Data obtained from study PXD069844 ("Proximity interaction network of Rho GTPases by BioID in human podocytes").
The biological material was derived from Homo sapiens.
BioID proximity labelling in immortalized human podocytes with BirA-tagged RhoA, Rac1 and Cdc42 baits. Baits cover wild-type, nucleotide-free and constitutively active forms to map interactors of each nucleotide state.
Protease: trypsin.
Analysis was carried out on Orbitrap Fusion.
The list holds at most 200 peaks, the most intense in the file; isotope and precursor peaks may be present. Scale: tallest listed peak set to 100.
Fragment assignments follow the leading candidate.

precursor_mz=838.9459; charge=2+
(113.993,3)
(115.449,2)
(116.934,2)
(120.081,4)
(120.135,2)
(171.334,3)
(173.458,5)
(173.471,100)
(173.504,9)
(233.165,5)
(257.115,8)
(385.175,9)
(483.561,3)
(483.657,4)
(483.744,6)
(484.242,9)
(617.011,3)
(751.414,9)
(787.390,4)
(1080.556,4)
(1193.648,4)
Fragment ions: y(6) at 751.414, y(10) at 1193.648, b(2) +[Formyl]-VE at 257.115, b(3) +Q at 385.175, b(4) +V at 484.242
Suggested sequence: [Formyl]-VEQVLSLEPQHELK
How sure: outside chance
Also possible: n/a